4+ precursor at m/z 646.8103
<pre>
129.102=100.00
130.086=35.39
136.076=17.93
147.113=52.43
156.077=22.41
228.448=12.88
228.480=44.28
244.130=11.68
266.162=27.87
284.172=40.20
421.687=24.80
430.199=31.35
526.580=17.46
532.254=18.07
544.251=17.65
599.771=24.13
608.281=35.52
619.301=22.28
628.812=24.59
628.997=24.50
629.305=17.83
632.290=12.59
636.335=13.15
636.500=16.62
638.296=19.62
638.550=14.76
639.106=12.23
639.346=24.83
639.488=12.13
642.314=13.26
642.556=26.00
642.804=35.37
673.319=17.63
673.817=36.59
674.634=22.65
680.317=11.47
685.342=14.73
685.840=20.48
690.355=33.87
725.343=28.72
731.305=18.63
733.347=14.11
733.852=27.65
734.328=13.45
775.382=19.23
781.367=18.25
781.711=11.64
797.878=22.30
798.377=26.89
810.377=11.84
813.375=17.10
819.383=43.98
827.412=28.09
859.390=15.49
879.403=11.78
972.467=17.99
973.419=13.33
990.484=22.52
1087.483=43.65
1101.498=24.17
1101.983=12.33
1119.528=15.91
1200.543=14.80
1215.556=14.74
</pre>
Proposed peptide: KDTERNDIQDLHEYHSGYVHK
Certainty: 0.99
Modified residues: none | Chemical formula: C111H166N34O38 | Calculated mass: 2583.2102 Da | Precursor error: +0.7 ppm | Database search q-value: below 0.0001 | Species: Homo sapiens
Annotation:
m/z 129.10: y1-H2O
m/z 147.11: y1
m/z 819.38: y20^3+
m/z 284.17: y2
m/z 608.28: b10^2+
m/z 130.09: y1-NH3
m/z 642.80: precursor-NH3^4+ isotope
m/z 690.36: y6
m/z 430.20: b7^2+
m/z 827.41: y7
m/z 266.16: y2-H2O
m/z 733.85: y12-H2O^2+
m/z 798.38: y13-NH3^2+
m/z 642.56: precursor-NH3^4+
m/z 421.69: b7-NH3^2+
m/z 1101.50: b18^2+
m/z 599.77: b10-NH3^2+
m/z 990.48: y8
m/z 797.88: b13^2+
m/z 685.84: y11^2+ isotope
m/z 532.25: b13^3+
m/z 972.47: b8
m/z 136.08: imm(Y)
m/z 673.32: y6-NH3
m/z 813.38: b20^3+
m/z 1119.53: y9
m/z 859.39: b7
m/z 1215.56: b10
m/z 685.34: y11^2+
m/z 733.35: b12^2+
m/z 734.33: y12-NH3^2+
m/z 642.31: precursor-H2O^4+
m/z 632.29: b15^3+
m/z 810.38: y7-NH3
m/z 879.40: b14^2+
m/z 244.13: b2
m/z 680.32: b17^3+

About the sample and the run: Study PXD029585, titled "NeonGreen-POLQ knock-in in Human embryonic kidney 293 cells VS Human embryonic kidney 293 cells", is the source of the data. Sample origin: Homo sapiens. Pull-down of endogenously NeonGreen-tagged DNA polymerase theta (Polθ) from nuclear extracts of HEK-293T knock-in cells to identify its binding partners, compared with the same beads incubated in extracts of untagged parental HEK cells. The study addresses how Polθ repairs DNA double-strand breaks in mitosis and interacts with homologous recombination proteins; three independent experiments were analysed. Digested with trypsin. The mass spectrometer used was Orbitrap Exploris 480, with HCD as the fragmentation method.